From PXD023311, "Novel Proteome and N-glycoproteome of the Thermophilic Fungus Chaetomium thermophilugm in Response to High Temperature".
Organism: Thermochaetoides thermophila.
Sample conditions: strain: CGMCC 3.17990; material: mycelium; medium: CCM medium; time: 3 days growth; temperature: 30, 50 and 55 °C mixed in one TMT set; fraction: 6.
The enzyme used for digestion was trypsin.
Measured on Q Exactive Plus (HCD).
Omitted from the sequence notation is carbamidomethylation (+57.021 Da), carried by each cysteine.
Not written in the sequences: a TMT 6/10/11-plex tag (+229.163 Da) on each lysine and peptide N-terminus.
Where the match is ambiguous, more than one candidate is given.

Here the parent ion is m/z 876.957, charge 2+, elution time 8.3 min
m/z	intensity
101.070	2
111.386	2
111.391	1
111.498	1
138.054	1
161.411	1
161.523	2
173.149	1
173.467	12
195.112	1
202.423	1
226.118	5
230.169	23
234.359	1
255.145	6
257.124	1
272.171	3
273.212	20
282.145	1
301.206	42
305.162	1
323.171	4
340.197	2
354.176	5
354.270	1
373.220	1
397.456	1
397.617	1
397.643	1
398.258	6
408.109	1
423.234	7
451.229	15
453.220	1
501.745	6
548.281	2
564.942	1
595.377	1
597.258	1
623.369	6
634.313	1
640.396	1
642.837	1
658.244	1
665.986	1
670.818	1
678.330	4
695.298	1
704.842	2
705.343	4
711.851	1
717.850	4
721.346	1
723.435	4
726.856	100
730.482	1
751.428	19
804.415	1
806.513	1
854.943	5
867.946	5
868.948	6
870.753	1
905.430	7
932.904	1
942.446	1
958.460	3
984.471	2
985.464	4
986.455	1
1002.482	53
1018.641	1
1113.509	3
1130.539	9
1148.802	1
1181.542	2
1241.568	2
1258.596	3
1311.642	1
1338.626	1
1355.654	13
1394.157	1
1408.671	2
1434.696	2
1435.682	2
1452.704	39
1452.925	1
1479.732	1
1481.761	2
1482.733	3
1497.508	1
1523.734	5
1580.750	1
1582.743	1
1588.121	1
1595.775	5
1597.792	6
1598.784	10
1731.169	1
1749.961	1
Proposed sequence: APPQQPPSSSSSTPR (0.99)
Elemental formula: C71[13C]4H122N21[15N]O26
Monoisotopic mass: 1751.9005 Da
Backbone bonds with an ion: 10 of 14
Protein: Cytochrome oxidase c assembly-domain-containing protein (CTHT_0044980, G0S990)
Precursor neutral mass: 1751.899 Da
Order not shown by the fragments: P7-S8, P14-R15
Fragment ions: y14++ = 726.856, y10+ = 1002.482, b1+ = 301.206, y14+ = 1452.704, intact tag = 230.169, a1+ = 273.212, b5+ = 751.428, int(PPQQ) = 451.229, y13+ = 1355.654, y11+ = 1130.539, y9+ = 905.430, b2+ = 398.258, y2-NH3+ = 255.145, b4+ = 623.369, y10++ = 501.745, int(PQQ) = 354.176, int(PQ) = 226.118, parent-H2O++ = 867.946, y13++ = 678.330, y10-NH3+ = 985.464, a5+ = 723.435, y14-H2O++ = 717.850, int(PPQ) = 323.171, y12+ = 1258.596, y2+ = 272.171, y11-NH3+ = 1113.509, y14-NH3+ = 1435.682, y14-H2O+ = 1434.696, y12-NH3+ = 1241.568, y10-H2O+ = 984.471, int(PPQQP) = 548.281, Q immonium = 101.070, y6+ = 634.313, a4+ = 595.377, int(PPS) = 282.145, y13-NH3+ = 1338.626, int(PP) = 195.112, y7+ = 721.346, y9++ = 453.220, y3+ = 373.220, int(QQ) = 257.124